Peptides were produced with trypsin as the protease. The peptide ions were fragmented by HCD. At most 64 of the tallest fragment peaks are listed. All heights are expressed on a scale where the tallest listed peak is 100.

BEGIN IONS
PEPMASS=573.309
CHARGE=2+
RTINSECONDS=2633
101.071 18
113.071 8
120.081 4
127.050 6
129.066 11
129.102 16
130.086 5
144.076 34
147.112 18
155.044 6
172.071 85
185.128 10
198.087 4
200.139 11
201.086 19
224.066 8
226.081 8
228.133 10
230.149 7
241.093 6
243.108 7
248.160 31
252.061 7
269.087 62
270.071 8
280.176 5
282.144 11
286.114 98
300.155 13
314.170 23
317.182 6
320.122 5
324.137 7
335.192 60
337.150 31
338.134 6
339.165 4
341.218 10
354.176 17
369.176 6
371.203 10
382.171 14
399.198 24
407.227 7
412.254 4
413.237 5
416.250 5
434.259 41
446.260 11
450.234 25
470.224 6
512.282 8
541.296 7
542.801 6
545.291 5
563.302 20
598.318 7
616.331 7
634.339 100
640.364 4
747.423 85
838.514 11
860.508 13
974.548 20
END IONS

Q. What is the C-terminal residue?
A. That is lysine (K).

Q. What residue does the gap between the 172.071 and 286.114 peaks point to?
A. The gap equals 114.043 and corresponds to asparagine (N), which has a residue mass of 114.043.

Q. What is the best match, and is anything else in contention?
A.
1. (+43.01)-QNLIAEVSTK (prob. 0.99)

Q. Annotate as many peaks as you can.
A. 101.071 is immonium Q; 129.102 is y1-H2O; 130.086 is y1-NH3; 144.076 is a1; 147.112 is y1; 172.071 is b1; 185.128 is int. IA; 200.139 is int. NL-CO; 201.086 is int. AE; 228.133 is int. NL; 230.149 is y2-H2O; 248.160 is y2; 269.087 is b2-NH3; 282.144 is int. AEV-H2O; 286.114 is b2; 300.155 is int. AEV; 314.170 is int. IAE; 317.182 is y3-H2O; 335.192 is y3; 341.218 is int. NLI; 371.203 is a3; 382.171 is b3-NH3; 399.198 is b3; 412.254 is int. NLIA; 413.237 is int. IAEV; 416.250 is y4-H2O; 434.259 is y4; 512.282 is b4; 545.291 is y5-H2O; 563.302 is y5; 616.331 is y6-H2O; 634.339 is y6; 747.423 is y7; 860.508 is y8; 974.548 is y9

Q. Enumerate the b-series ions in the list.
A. b1, b2, b3 and b4.

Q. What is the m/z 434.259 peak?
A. m/z 434.259 corresponds to y4, i.e. the last 4 residues (VSTK), charge 1+.

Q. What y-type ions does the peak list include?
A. y1, y2, y3, y4, y5, y6, y7, y8 and y9.

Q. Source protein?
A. Carbamoyl-phosphate synthase [ammonia], mitochondrial (CPS1, P31327), residues 198 to 207.